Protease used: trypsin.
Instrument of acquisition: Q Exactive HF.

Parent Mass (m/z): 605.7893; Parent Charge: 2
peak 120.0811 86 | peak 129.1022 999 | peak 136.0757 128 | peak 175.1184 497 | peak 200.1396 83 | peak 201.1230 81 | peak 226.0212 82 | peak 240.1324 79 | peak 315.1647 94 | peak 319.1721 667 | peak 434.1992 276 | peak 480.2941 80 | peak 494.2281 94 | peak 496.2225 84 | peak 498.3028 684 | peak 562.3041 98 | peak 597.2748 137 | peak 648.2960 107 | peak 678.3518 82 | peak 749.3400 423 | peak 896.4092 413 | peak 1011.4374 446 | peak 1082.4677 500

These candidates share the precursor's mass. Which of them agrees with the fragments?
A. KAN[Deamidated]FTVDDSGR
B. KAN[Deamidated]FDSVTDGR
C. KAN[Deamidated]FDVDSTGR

A, sequence KAN[Deamidated]FTVDDSGR.

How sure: 99%
Ions assigned: 175.1184 [y1]; 319.1721 [y3]; 434.1992 [y4]; 648.2960 [y6]; 749.3400 [y7]; 896.4092 [y8]; 1011.4374 [y9]; 1082.4677 [y10]; 200.1396 [b2]; 315.1647 [b3]; 597.2748 [prec-NH3++]; 201.1230 [internal-TV]; 120.0811 [immonium F]